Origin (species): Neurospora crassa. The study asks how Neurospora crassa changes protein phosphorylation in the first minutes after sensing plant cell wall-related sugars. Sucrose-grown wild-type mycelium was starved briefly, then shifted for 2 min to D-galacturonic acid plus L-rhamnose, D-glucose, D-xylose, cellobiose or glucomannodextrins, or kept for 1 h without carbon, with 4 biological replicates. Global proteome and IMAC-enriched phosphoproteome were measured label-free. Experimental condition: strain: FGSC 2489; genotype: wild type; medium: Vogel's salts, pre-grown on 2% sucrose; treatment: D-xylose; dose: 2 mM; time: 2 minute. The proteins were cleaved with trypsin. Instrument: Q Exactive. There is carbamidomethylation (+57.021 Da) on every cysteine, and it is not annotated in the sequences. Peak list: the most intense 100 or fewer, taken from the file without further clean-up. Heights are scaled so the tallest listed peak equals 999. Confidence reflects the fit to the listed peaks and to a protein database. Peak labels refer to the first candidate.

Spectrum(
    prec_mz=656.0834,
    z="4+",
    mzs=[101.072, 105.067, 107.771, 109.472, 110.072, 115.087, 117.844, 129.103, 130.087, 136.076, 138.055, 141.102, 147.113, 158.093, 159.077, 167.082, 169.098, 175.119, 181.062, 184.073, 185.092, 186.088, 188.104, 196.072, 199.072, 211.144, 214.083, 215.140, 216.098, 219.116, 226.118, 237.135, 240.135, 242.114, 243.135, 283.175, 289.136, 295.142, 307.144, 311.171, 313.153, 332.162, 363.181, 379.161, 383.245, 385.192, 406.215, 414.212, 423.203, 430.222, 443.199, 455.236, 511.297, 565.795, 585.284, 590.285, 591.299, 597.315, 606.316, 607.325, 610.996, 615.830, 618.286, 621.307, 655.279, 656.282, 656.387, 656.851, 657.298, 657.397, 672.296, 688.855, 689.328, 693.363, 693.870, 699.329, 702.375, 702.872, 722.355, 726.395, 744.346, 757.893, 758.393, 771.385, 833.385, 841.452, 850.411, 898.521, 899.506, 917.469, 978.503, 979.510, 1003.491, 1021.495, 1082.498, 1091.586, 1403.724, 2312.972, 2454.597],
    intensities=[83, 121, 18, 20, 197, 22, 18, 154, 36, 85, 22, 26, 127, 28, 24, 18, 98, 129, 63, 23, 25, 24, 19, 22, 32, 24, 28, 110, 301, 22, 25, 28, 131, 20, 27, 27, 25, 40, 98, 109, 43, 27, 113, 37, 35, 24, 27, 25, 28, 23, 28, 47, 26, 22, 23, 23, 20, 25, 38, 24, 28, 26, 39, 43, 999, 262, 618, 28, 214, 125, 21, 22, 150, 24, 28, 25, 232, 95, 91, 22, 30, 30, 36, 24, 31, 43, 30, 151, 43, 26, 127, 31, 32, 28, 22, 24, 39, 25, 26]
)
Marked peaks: immonium Q (101.072) | immonium H (110.072) | y1-H2O (129.103) | y1-NH3 (130.087) | immonium Y (136.076) | y1 (147.113) | a2 (188.104) | b2-NH3 (199.072) | b2 (216.098) | PAA internal (240.135) | QPS-H2O internal (295.142) | PAAA internal (311.171) | QPS internal (313.153) | YPA internal (332.162) | b3 (379.161) | y3 (383.245) | y4 (511.297) | b6 (618.286) | b7-NH3 (672.296) | b7 (689.328) | y12-H2O^2 (693.363) | y12-NH3^2 (693.870) | y12^2 (702.375) | y12^2 iso1 (702.872) | y13-NH3^2 (757.893) | y13-NH3^2 iso1 (758.393) | y7 (841.452) | y17^2 (917.469) | y8 (978.503) | y8 iso1 (979.510) | y9 (1091.586) | y12 (1403.724)
Match: SQYPAAAVGSSAQPSQIHTQTQHVK [99%]
Modified residues: none
Theoretical neutral mass: 2620.2994 Da
Precursor error: +2.0 ppm
Bonds covered: 12 of 24
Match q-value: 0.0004
Protein match: Uncharacterized protein (NCU09483, V5IQD1)
Location: 113-137
Observed mass: 2620.304 Da